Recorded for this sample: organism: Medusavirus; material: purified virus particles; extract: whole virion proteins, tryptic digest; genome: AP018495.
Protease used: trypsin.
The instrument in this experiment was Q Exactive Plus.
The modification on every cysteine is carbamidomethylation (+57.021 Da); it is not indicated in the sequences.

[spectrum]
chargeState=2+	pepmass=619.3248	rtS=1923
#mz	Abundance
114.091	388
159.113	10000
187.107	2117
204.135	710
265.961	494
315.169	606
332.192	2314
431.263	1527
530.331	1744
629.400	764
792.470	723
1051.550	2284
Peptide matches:
  SVDGSYVVVQGK	99%
PTMs: none | Elemental formula: C54H88N14O19 | Precursor error: +0.0 ppm | Matched intensity: 96% | Backbone bonds with an ion: 7 of 11 | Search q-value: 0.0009 | Order not shown by the fragments: S1-V2, D3-S5, G11-K12
Annotation: 204.135 [y2] | 332.192 [y3] | 431.263 [y4] | 530.331 [y5] | 629.400 [y6] | 792.470 [y7] | 1051.550 [y10] | 187.107 [b2] | 315.169 [y3-NH3] | 159.113 [a2]